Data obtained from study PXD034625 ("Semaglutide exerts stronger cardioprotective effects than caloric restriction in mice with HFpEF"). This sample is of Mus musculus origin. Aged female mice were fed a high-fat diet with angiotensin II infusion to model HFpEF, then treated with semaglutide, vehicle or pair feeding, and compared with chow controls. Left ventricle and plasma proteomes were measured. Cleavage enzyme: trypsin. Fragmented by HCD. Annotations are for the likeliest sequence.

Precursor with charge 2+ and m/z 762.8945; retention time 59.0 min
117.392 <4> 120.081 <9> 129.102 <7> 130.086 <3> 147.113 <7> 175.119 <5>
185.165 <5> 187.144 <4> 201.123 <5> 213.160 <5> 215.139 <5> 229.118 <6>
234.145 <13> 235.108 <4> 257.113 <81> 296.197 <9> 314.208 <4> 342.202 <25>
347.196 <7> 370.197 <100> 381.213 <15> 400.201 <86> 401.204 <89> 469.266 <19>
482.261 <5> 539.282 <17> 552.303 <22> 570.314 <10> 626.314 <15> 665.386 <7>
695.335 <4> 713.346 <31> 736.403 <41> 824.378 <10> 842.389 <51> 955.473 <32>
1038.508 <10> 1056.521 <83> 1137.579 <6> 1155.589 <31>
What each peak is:
147.11 → y1 +K
234.15 → y2 +S
381.21 → y3 +F
482.26 → y4 +T
539.28 → y5 +G
626.31 → y6 +S
713.35 → y7 +S
842.39 → y8 +E
955.47 → y9 +I
1056.52 → y10 +T
1155.59 → y11 +V
257.11 → b2 +[+27.9949]-EV
370.20 → b3 +L
469.27 → b4 +V
570.31 → b5 +T
129.10 → y1-H2O
130.09 → y1-NH3
695.34 → y7-H2O
824.38 → y8-H2O
1038.51 → y10-H2O
1137.58 → y11-H2O
552.30 → b5-H2O
665.39 → b6-H2O
229.12 → a2
342.20 → a3
185.17 → internal VL-CO
187.14 → internal TI-CO
201.12 → internal VT
213.16 → internal VL
215.14 → internal TI
235.11 → internal FS
296.20 → internal LVT-H2O
314.21 → internal LVT
120.08 → immonium F
Call: [+27.9949]-EVLVTIESSGTFSK
Est. probability: 90%
Elemental formula: C67H109N15O25
Precursor mass error: +1.7 ppm
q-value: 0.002
Protein's organism: Mus musculus